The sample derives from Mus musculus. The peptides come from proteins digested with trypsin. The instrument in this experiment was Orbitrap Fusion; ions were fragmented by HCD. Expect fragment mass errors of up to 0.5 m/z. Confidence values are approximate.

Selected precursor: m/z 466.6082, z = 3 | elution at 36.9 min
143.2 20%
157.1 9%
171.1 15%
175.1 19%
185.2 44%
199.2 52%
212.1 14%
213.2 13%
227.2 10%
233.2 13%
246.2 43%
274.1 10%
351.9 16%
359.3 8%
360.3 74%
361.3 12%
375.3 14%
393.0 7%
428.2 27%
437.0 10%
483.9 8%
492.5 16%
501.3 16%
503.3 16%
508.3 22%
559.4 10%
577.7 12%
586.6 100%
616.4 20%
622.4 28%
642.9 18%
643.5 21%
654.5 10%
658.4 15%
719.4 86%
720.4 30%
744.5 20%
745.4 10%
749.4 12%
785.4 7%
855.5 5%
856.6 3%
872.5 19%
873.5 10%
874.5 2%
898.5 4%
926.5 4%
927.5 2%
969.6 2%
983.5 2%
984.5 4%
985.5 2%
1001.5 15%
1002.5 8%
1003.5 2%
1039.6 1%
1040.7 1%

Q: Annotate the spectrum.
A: {"y10(2+)": 586.6, "a2": 199.2, "y2": 246.2, "b5-H2O": 508.3, "y6": 744.5, "y5": 616.4, "y1": 175.1, "y7": 872.5, "y11(2+)": 642.9, "y4": 503.3, "y8(2+)": 501.3, "y8": 1001.5, "y3": 375.3, "b2": 227.2, "y7(2+)": 437.0, "y7+i": 873.5, "b6": 654.5, "y6+i": 745.4, "y1-H2O": 157.1, "y8+i": 1002.5, "y7-NH3": 855.5, "y8-NH3": 984.5, "y7-NH3+i": 856.6, "y8-H2O": 983.5, "y8-NH3+i": 985.5}

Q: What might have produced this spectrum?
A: ILGLEQQLKEAR (confidence 99%)

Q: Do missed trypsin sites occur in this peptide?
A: 1, located after K9.

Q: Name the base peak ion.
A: Peak at m/z 586.6, assigned y10(2+): the last 10 residues (GLEQQLKEAR), charge 2+.